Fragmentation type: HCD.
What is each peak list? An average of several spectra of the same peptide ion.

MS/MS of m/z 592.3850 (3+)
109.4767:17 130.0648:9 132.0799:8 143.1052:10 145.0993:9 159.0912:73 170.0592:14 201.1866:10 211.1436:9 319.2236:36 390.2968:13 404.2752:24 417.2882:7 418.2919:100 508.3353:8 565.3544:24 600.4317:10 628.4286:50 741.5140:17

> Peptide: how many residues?
Length: 11 residues.

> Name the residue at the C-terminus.
Residue: lysine (K).

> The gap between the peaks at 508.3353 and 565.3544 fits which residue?
The two peaks differ by 57.0191; this matches glycine (G), residue mass 57.0215.

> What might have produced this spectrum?
(+304.21)-IPLILGIWGGK(+304.21) (secure, 99%)

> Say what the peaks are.
  159.0912 imm W
  211.1436 internal-PL
  390.2968 a1
  418.2919 b1
  508.3353 y2
  565.3544 y3
  600.4317 a3
  628.4286 b3
  741.5140 b4

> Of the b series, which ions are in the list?
b1, b3 and b4.

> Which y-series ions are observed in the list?
y2 and y3.

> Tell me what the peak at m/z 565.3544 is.
Peak at m/z 565.3544, assigned y3: the last 3 residues (GGK), charge 1+.